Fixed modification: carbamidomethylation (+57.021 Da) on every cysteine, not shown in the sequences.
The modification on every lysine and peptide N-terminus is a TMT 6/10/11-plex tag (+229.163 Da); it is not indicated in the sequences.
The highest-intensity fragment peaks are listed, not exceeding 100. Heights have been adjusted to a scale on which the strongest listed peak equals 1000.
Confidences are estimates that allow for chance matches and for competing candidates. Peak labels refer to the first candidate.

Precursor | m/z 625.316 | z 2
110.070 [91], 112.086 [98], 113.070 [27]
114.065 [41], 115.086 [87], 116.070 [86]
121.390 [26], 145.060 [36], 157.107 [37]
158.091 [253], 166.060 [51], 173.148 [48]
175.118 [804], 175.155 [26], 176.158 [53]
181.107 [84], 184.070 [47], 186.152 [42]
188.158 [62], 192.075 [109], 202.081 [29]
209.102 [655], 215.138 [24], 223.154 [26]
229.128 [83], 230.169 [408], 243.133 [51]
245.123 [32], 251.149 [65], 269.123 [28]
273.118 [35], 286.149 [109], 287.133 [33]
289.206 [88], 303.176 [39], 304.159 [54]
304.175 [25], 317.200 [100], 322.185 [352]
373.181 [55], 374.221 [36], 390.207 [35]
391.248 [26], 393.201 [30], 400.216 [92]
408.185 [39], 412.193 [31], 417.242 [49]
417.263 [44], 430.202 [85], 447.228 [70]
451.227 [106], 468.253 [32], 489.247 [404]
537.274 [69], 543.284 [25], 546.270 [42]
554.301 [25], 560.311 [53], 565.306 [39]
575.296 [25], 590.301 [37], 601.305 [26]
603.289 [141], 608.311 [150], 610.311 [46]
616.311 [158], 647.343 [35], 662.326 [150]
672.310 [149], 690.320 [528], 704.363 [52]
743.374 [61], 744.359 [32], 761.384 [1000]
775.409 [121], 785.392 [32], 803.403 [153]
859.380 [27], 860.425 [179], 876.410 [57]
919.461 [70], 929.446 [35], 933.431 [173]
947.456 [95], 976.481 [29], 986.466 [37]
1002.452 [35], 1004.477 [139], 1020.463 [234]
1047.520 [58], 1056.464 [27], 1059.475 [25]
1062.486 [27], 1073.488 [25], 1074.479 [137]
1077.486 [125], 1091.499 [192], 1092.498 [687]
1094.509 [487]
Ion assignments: y1 (175.118), y3 (303.176), y4 (390.207), y5 (447.228), y6 (560.311), y7 (647.343), y8 (704.363), y9 (761.384), y10 (876.410), y11 (933.431), b1 (317.200), b2 (374.221), b3 (489.247), b4 (546.270), b5 (603.289), b6 (690.320), b7 (803.403), b8 (860.425), b9 (947.456), b10 (1004.477), y1-H2O (157.107), y1-NH3 (158.091), y2-NH3 (229.128), y3-NH3 (286.149), y4-NH3 (373.181), y5-NH3 (430.202), y6-NH3 (543.284), y9-H2O (743.374), y9-NH3 (744.359), y10-NH3 (859.380), b6-H2O (672.310), b7-H2O (785.392), b9-H2O (929.446), b10-H2O (986.466), a1 (289.206), a5 (575.296), a6 (662.326), a7 (775.409), a9 (919.461), a10 (976.481), precursor-H2O 2+ (616.311), GS internal (145.060), GGS-H2O internal (184.070), GGS internal (202.081), GSGA internal (273.118), R-NH3 immonium (112.086), cleaved tag (230.169)
Top candidate: SGDGGSLGSGAR (99%)
Mods: only the fixed ones
Chemical formula: C46[13C]4H85N16[15N]O20
Theoretical neutral mass: 1248.6261 Da
Intensity explained: 56%
Observed mass: 1248.617 Da
Order not shown by the fragments: none

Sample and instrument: The digestion used trypsin. Fragmentation method: HCD.